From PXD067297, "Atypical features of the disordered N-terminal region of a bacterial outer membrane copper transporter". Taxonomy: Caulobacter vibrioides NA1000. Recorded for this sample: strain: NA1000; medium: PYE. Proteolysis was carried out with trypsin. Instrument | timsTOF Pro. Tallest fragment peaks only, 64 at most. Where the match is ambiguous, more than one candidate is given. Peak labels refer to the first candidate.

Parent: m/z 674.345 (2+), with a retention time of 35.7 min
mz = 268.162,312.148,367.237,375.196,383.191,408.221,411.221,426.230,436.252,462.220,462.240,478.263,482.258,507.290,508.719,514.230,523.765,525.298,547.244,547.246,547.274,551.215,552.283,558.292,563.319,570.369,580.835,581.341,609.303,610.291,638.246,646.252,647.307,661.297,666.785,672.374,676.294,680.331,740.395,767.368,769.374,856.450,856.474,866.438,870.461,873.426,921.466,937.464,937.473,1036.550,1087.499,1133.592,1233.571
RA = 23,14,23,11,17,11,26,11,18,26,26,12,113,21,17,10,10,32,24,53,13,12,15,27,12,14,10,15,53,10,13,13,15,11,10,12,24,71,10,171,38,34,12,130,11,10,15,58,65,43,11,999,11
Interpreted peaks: 375.196 y(3) +AER; 609.303 y(5) +FS; 680.331 y(6) +A; 767.368 y(7) +S; 866.438 y(8) +V; 937.473 y(9) +A; 1036.550 y(10) +V; 1133.592 y(11) +P; 411.221 b(4); 482.258 b(5) +A; 558.292 y(11)-H2O++; 563.319 b(6)-H2O; 525.298 PVAVSA internal
Proposed peptides:
#1 DVPVAVSAFSAER, 99%
Modifications: none
Chemical formula: C59H94N16O20
Matched intensity: 71%
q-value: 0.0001
From protein: TonB-dependent receptor (CCNA_00338, A0A0H3C5N1)
Residues: 52-64
Organism: Caulobacter vibrioides
Precursor neutral mass: 1346.675 Da